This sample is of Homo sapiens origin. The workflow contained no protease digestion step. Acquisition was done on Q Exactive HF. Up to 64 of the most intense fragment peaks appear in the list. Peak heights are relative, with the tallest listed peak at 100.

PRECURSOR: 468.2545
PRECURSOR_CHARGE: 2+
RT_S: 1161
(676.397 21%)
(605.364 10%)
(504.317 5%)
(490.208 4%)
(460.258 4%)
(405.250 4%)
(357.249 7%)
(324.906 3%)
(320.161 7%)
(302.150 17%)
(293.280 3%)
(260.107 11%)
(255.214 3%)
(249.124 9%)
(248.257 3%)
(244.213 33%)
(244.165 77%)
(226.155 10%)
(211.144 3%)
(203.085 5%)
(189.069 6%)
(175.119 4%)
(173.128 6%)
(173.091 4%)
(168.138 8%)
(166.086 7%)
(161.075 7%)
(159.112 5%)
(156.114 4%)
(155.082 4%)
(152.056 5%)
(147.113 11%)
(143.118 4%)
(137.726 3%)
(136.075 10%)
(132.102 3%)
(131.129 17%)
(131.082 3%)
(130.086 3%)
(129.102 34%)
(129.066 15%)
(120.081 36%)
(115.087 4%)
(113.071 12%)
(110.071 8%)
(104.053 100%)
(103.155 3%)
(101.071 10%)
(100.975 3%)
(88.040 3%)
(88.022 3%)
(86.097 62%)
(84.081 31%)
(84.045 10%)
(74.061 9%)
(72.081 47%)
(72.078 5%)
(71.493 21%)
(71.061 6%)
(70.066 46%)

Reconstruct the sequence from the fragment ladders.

The precursor, m/z 468.2545 with charge state 2+, has neutral mass 934.494 Da.

y ions in order from the C-terminus, measured from water plus a proton (19.018):
y1 147.113: +128.095 = K
y2 244.165: +97.052 = P
y3 357.249: +113.084 = L/I
y4 504.317: +147.068 = F
y5 605.364: +101.047 = T
y6 676.397: +71.033 = A
Intact peptide (MH+) less the final y ion: 259.10 = possibly C + R, or M + Q

Here is the b series, read from the N-terminus and starting from a proton (1.007):
b? 129.066: +128.059 = possibly Q, or A + G
b? 260.107: +131.041 = M

These steps get as far as <128.059>MATFLPK, leaving the gaps open. Mass does not tell L from I, so L stands for either.

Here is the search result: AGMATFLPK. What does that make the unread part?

- AG: calculated 128.059, observed 128.059
Peptide mass: 934.495 Da (calculated).

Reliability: 0.99
Peak labels: 70.07: Imm-P, 74.06: Imm-T, 84.08: Imm-K-NH3, 86.10: Imm-L/I, 101.07: a2, 104.05: Imm-M, 120.08: Imm-F, 129.07: b2, 129.10: y1-H2O, 130.09: y1-NH3, 147.11: y1, 155.08: int AT-H2O, 161.08: int GM-CO, 173.09: int AT, 189.07: int GM, 203.09: int MA, 211.14: int LP, 226.16: y2-H2O, 244.17: y2, 249.12: int TF, 260.11: b3, 302.15: int ATF-H2O, 320.16: int ATF, 357.25: y3, 504.32: y4, 605.36: y5, 676.40: y6